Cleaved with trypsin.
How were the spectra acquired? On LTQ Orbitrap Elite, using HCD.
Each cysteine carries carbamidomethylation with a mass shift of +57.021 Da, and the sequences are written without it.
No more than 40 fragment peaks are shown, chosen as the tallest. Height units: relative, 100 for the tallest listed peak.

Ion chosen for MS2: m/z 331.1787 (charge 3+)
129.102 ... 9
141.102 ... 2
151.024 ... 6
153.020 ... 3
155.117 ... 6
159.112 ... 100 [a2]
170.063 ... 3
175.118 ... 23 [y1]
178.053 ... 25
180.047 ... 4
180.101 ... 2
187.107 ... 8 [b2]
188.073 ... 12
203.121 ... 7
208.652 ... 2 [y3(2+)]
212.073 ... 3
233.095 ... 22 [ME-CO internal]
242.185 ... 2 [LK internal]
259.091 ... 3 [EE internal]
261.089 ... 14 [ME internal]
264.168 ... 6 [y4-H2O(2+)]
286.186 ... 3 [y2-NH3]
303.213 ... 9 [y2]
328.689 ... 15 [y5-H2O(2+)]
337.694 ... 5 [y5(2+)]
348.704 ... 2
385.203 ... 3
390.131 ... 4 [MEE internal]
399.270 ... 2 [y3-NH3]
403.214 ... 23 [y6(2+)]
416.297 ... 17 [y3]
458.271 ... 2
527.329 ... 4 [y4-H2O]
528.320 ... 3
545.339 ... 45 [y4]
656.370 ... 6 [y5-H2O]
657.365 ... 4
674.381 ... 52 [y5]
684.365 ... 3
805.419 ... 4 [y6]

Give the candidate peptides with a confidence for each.
SVMEELKR
Confidence: 99%
Competing matches: nothing close

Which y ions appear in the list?
y1, y2, y3, y4, y5 and y6.

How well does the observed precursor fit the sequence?
theoretical_mz=331.1795; error=-2.6 ppm.

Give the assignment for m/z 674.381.
m/z 674.381 represents y5, namely the last 5 residues (EELKR), charge 1+.

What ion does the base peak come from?
What appears at m/z 159.112 is a2, namely the first 2 residues (SV), charge 1+, minus CO.